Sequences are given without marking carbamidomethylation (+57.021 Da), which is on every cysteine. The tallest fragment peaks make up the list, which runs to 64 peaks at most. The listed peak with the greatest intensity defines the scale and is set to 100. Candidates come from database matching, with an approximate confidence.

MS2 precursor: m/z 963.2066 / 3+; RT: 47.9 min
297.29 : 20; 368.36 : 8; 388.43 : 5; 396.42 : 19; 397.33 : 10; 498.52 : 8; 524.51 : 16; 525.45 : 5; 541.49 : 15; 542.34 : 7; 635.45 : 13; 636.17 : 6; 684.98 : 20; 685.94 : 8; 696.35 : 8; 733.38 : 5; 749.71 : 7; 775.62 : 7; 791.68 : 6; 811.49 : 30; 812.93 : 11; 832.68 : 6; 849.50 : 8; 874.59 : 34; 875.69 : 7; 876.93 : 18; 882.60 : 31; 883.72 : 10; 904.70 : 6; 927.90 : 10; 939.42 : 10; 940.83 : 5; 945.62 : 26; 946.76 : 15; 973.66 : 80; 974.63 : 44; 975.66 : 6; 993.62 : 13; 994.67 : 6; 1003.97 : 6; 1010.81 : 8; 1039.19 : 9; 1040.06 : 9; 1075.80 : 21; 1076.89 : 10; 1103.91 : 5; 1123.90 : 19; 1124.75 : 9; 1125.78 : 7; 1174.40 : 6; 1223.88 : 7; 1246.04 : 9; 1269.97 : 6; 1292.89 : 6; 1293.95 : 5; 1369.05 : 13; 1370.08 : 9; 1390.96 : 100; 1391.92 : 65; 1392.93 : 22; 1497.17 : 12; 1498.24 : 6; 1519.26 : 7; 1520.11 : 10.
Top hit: RPASEPHVVPQAVKPAVIQAPSETHIK isolated at M+1 (confidence 0.65); alternatively RPASEPHVVPQAVKPAVIQ[Deamidated]APSETHIK (confidence 0.15)
Protein match: Titin (Ttn, A2ASS6); Location: 753-779; Neutral mass: 2886.598 Da (M+1 peak)
Peak assignments (first sequence): 498.52 y4, 811.49 y7, 882.60 y8, 1010.81 y9, 1123.90 y10, 1390.96 y13, 696.35 y13++, 541.49 b5, 775.62 b7, 388.43 b7++, 874.59 b8, 973.66 b9, 1269.97 b12, 635.45 b12++, 1369.05 b13, 684.98 b13++, 939.42 b18++, 1246.04 b24++, 876.93 b25+++, 993.62 y9-NH3, 524.51 b5-NH3, 297.29 a3, 525.45 b5-NH3 iso1, 542.34 b5 iso1, 875.69 b8 iso1, 883.72 y8 iso1, 974.63 b9 iso1, 994.67 y9-NH3 iso1, 1124.75 y10 iso1, 1370.08 b13 iso1, 1391.92 y13 iso1

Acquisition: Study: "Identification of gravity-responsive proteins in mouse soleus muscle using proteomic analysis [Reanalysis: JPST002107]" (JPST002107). organism=Mus musculus. Protein digestion was performed with trypsin. The instrument was LTQ Orbitrap Elite, and the fragmentation method was CID. The fragment scans are low resolution (about ±0.5 m/z).